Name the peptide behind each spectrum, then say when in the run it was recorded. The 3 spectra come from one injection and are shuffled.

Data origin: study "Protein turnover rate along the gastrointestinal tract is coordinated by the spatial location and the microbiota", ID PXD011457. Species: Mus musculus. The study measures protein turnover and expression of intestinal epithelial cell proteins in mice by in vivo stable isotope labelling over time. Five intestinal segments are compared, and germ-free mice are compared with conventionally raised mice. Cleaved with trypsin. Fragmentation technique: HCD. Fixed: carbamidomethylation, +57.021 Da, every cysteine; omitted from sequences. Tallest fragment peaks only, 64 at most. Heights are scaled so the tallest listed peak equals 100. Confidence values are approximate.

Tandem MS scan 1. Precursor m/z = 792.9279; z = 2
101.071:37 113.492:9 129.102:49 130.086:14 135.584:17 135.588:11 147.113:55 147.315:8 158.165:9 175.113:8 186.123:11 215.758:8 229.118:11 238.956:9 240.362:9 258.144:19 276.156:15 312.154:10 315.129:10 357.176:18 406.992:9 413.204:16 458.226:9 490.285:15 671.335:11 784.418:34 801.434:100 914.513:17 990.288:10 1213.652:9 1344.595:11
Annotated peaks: imm. Q (101.07), y1-H2O (129.10), y1-NH3 (130.09), y1 (147.11), internal GK (186.12), b2 (229.12), y2-H2O (258.14), y2 (276.16), internal PVD (312.15), internal QEG (315.13), b3 (357.18), internal PVDT (413.20), y4 (490.29), b6 (671.34), b7 (784.42), y7 (801.43), y8 (914.51)
Peptide: IDQEGKIPVDTLEK [0.99]
Retention time: 31.4 min

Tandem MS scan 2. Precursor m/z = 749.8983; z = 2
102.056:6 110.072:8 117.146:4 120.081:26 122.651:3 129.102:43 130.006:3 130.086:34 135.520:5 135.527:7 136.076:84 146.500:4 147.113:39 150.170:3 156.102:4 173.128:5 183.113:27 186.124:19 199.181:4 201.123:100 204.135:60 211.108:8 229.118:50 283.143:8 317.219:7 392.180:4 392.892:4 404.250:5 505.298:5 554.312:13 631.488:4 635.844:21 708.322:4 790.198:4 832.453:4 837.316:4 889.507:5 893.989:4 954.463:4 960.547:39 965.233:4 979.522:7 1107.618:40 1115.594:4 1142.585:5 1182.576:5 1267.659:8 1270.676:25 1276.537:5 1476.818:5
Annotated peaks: a1 (102.06), imm. F (120.08), y1-H2O (129.10), y1-NH3 (130.09), imm. Y (136.08), y1 (147.11), y2-H2O (186.12), a2 (201.12), y2 (204.14), b2-H2O (211.11), b2 (229.12), y3 (317.22), b3 (392.18), y4 (404.25), y5 (505.30), y10 2+ (554.31), y11 2+ (635.84), y8 (889.51), y9 (960.55), y10 (1107.62), b10 (1182.58), y11 (1270.68)
Peptide: EVYFAERVTSLGK [0.99]
Retention time: 50.6 min

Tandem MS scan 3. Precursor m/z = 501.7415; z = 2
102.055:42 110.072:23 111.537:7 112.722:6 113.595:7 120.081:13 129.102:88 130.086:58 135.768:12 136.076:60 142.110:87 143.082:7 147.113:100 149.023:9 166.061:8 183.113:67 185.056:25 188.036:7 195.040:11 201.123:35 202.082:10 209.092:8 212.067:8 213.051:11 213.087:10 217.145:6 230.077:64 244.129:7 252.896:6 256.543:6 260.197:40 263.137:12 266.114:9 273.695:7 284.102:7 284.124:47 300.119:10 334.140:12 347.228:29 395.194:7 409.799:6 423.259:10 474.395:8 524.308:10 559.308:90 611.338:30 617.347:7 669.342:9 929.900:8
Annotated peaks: y1-H2O (129.10), y1-NH3 (130.09), y1 (147.11), a2 (202.08), b2-H2O (212.07), b2-NH3 (213.05), b2 (230.08), y2 (260.20), internal PDS (300.12), y3 (347.23), y5 (559.31)
Peptide: DNVDPDSLK [0.99]
Retention time: 14.3 min